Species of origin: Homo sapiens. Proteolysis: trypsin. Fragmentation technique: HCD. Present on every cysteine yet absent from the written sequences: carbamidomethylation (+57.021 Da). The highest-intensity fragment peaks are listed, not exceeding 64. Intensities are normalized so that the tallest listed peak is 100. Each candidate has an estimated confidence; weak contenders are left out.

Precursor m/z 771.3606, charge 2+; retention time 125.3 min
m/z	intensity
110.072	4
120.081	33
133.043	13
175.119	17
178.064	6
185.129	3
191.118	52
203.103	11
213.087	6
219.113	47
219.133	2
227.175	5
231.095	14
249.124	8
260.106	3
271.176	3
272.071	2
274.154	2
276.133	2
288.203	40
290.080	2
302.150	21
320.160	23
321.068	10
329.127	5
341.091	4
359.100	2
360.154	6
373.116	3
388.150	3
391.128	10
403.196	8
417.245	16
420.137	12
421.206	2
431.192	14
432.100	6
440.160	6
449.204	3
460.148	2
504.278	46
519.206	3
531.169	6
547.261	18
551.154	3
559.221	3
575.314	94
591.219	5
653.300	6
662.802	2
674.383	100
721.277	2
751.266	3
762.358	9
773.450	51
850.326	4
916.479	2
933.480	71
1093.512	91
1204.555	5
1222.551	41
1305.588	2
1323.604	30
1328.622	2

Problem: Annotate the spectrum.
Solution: {"imm F": 120.081, "imm C(cam)": 133.043, "y1": 175.119, "a2": 191.118, "internal TE-CO": 203.103, "internal TE-H2O": 213.087, "b2": 219.113, "internal TE": 231.095, "internal FT": 249.124, "internal CV": 260.106, "y2-NH3": 271.176, "internal EC-H2O": 272.071, "y2": 288.203, "internal EC": 290.080, "b3-H2O": 302.150, "b3": 320.160, "internal CC": 321.068, "internal TEC-H2O": 373.116, "internal TEC": 391.128, "y3": 417.245, "internal CCV": 420.137, "a4": 421.206, "b4-H2O": 431.192, "b4": 449.204, "y4": 504.278, "internal CCVV": 519.206, "y9^2+": 547.261, "internal TECC": 551.154, "y5": 575.314, "b5-H2O": 591.219, "y11-H2O^2+": 653.300, "y6": 674.383, "parent-H2O^2+": 762.358, "y7": 773.450, "b7-H2O": 850.326, "y8": 933.480, "y9": 1093.512, "y10-H2O": 1204.555, "y10": 1222.551, "y11-H2O": 1305.588, "y11": 1323.604}

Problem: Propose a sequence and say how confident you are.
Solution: AFTECCVVASQ[Deamidated]LR (almost certain)

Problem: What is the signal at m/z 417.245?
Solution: The m/z 417.245 peak is y3, meaning the last 3 residues (QLR), charge 1+.

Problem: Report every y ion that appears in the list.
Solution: y1, y2, y3, y4, y5, y6, y7, y8, y9, y10 and y11.

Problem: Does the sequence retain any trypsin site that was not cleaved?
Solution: No site was missed.

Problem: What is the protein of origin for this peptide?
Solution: Complement C5 (C5, P01031), residues 727 to 739.